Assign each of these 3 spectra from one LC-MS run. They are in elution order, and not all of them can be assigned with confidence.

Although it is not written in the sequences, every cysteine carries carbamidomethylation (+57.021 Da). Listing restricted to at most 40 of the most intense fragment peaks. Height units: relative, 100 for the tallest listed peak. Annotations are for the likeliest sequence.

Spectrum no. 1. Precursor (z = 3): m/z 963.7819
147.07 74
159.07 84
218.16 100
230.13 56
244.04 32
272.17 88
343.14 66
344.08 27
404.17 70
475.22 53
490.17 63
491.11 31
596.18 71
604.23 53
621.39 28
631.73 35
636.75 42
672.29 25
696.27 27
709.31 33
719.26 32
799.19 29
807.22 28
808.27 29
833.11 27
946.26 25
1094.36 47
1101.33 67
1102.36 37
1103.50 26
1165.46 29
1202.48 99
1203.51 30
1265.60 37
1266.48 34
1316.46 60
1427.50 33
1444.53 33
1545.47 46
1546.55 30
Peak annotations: no ion series assigned
Putative peptide: unassigned

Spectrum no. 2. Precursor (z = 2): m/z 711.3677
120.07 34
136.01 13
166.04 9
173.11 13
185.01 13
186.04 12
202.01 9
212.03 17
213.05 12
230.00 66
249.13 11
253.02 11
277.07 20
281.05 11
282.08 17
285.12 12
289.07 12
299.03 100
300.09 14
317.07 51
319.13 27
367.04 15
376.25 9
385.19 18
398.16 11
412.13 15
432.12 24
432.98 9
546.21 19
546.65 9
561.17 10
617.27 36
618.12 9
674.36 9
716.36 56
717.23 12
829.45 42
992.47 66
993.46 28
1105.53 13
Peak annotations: b3-H2O at 299.03, y9 at 992.47, b2 at 230.00, y7 at 716.36, b3 at 317.07, y8 at 829.45, y6 at 617.27, y9 13C at 993.46, y3 at 319.13, y4 at 432.12, y5 at 546.21, b2-H2O at 212.03, b4-H2O at 412.13, imm Y at 136.01, y10 at 1105.53, a3 at 289.07, y7 13C at 717.23, y4 13C at 432.98, y6 13C at 618.12, a2 at 202.01
Putative peptide: DNSIYIVANIGDK
ID confidence: very strong
Next best: nothing close

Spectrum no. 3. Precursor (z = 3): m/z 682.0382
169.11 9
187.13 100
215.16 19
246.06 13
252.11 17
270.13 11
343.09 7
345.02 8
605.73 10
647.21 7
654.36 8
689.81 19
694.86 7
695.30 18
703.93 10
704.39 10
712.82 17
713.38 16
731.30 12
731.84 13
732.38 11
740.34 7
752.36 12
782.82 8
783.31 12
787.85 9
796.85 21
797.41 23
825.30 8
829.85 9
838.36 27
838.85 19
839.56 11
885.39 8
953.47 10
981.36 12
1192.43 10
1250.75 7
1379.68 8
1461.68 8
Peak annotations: no ion series assigned
Putative peptide: no reliable match

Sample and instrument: Digestion: trypsin. How were the ions fragmented? By HCD. Low-resolution MS/MS; allow 0.5 m/z on fragment masses.